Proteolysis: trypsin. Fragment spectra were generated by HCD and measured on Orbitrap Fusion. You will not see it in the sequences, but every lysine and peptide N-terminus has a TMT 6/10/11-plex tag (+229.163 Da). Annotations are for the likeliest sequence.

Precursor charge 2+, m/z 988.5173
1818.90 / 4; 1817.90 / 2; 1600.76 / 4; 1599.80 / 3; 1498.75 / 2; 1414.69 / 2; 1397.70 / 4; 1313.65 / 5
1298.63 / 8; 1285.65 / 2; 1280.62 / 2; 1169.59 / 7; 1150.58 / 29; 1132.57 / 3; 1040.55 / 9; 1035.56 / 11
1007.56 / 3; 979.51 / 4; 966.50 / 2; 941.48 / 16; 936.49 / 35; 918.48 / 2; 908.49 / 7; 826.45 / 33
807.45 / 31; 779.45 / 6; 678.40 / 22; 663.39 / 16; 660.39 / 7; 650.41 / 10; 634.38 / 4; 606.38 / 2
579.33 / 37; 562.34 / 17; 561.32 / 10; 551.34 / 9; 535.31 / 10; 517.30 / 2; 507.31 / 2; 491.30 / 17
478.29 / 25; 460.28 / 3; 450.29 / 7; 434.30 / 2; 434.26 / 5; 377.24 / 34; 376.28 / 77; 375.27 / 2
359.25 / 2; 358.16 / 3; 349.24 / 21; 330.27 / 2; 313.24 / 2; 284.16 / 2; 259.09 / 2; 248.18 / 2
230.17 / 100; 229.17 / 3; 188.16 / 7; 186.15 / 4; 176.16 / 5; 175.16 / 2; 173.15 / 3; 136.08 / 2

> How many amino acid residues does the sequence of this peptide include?
Number of residues: 13.

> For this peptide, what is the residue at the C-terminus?
Lysine, written K.

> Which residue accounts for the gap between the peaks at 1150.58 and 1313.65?
Measured gap 163.07 versus residue mass 163.06: a match to tyrosine (Y).

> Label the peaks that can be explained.
376.28: y1 +K, 491.30: y2 +D, 562.34: y3 +A, 663.39: y4 +T, 826.45: y5 +Y, 941.48: y6 +D, 1040.55: y7 +V, 1169.59: y8 +E, 1298.63: y9 +E, 1397.70: y10 +V, 1498.75: y11 +T, 1599.80: y12 +T, 377.24: b1 +F, 478.29: b2 +T, 579.33: b3 +T, 678.40: b4 +V, 807.45: b5 +E, 936.49: b6 +E, 1035.56: b7 +V, 1150.58: b8 +D, 1313.65: b9 +Y, 1414.69: b10 +T, 1600.76: b12 +AD, 359.25: y1-NH3, 1280.62: y9-H2O, 460.28: b2-H2O, 561.32: b3-H2O, 660.39: b4-H2O, 918.48: b6-H2O, 1132.57: b8-H2O, 349.24: a1, 450.29: a2, 551.34: a3, 650.41: a4, 779.45: a5, 908.49: a6, 1007.56: a7, 1285.65: a9, 979.51: parent-H2O(2+), 259.09: internal-EE, 358.16: internal-VEE, 136.08: immonium Y, 230.17: cleaved tag

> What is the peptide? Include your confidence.
FTTVEEVDYTADK (confidence 99%)

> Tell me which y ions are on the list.
y1, y2, y3, y4, y5, y6, y7, y8, y9, y10, y11 and y12.

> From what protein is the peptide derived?
Cysteine desulfurase, mitochondrial (Nfs1, Q9VKD3), residues 418 to 430.